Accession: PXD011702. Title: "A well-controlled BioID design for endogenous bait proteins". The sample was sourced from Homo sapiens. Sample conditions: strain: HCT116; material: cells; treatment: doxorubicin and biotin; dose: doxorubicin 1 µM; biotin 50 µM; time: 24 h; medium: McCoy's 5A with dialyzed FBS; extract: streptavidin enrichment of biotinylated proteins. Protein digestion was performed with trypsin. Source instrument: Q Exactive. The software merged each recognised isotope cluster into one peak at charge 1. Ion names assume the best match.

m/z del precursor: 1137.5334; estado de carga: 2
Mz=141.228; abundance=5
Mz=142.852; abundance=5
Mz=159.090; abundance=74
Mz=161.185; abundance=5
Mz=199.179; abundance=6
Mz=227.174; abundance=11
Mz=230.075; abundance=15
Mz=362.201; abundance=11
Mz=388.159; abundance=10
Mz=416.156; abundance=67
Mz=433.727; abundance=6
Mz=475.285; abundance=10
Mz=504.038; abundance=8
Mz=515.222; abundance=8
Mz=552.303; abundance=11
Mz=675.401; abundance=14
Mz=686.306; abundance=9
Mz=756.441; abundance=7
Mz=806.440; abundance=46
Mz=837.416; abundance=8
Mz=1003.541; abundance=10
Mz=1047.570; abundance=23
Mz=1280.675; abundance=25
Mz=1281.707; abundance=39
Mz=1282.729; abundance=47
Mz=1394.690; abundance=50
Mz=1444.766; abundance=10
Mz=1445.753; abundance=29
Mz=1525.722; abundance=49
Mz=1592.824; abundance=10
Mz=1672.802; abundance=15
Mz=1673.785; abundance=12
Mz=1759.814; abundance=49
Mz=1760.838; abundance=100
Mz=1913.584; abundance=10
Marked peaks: W immonium = 159.090, int. IL-CO = 199.179, int. IL = 227.174, b2 = 230.075, y4 = 362.201, a3 = 388.159, b3 = 416.156, y5 = 475.285, b4 = 515.222, y7 = 675.401, y8 = 806.440, y10 = 1047.570, y13 = 1394.690, y14 = 1525.722, y15 = 1672.802, y16 = 1759.814
Peptide candidates: {"DNWVSFMDTMLQMSILGSAK": "firm, 99%"}
Modifications: none | Precursor mass error: -0.4 ppm | Explained intensity: 56% | Backbone bonds with an ion: 11 of 19 | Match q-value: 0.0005 | From protein: Fatty acid synthase (FASN, P49327)